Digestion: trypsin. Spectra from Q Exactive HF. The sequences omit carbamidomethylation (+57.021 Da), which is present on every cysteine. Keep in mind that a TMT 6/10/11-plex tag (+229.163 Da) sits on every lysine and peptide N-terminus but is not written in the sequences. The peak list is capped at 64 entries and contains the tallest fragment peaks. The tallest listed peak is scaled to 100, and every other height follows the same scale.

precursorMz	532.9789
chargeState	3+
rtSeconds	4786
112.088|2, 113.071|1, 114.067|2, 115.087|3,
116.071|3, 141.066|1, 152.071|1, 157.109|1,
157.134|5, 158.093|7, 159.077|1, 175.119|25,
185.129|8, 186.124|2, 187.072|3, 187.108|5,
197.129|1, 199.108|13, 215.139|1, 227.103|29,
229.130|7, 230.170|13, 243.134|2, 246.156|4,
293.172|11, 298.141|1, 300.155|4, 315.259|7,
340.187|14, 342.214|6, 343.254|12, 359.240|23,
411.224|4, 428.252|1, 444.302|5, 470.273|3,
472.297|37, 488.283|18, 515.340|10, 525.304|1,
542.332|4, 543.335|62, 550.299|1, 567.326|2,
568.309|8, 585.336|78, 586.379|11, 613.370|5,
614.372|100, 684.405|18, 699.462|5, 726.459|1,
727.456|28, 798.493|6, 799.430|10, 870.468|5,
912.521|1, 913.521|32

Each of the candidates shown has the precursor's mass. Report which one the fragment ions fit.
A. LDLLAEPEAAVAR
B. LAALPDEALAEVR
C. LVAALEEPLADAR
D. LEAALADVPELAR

The answer is D. b and y ions matched in the spectrum: 3 for A, 2 for B, 3 for C and 16 for D.

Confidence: 0.99
Fragment assignments: 175.119: y1, 246.156: y2, 359.240: y3, 488.283: y4, 585.336: y5, 293.172: y5 2+, 684.405: y6, 799.430: y7, 870.468: y8, 343.254: b1, 472.297: b2, 543.335: b3, 614.372: b4, 727.456: b5, 798.493: b6, 913.521: b7, 157.109: y1-H2O, 158.093: y1-NH3, 229.130: y2-NH3, 342.214: y3-NH3, 470.273: y4-H2O, 567.326: y5-H2O, 568.309: y5-NH3, 315.259: a1, 444.302: a2, 515.340: a3, 586.379: a4, 699.462: a5, 157.134: internal AL-CO, 159.077: internal AD-CO, 185.129: internal AL, 187.072: internal AD, 197.129: internal VP, 199.108: internal PE-CO, 215.139: internal EL-CO, 227.103: internal PE, 243.134: internal EL, 300.155: internal LAD, 340.187: internal PEL, 411.224: internal PELA, 112.088: immonium R-NH3, 230.170: intact tag